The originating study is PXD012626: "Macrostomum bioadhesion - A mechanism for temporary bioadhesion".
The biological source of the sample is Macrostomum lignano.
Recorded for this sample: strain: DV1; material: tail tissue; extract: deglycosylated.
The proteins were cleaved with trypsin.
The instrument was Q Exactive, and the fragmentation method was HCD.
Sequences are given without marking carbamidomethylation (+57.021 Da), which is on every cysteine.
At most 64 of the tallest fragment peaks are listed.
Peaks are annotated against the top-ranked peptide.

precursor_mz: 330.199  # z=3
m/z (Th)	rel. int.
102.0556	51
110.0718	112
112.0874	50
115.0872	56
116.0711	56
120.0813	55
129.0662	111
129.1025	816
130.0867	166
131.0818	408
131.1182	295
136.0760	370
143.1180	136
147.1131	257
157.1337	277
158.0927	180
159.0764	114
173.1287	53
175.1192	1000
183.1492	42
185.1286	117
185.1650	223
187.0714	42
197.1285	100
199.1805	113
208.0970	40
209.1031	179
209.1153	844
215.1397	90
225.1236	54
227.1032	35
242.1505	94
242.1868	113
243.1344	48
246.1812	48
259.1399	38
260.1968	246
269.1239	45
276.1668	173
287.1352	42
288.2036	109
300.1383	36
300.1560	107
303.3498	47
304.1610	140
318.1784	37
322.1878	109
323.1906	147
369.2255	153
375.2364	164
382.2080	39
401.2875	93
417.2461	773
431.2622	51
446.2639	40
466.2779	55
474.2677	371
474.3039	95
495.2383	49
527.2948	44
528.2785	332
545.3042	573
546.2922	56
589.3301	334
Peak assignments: 175.1192 (y1+), 276.1668 (y2+), 375.2364 (y3+), 474.3039 (y4+), 589.3301 (y5+), 159.0764 (b2+), 158.0927 (y1-NH3+), 259.1399 (y2-NH3+), 131.0818 (a2+), 112.0874 (imm(R-NH3))
Likeliest peptide: SALKDVVTR 99%
PTMs: none
Calculated monoisotopic mass: 987.5713 Da
Explained intensity: 23%
Backbone bonds with an ion: 6 of 8
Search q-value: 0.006
Neutral mass: 987.575 Da
Stretches of unproven order: S1-A2, L3-K4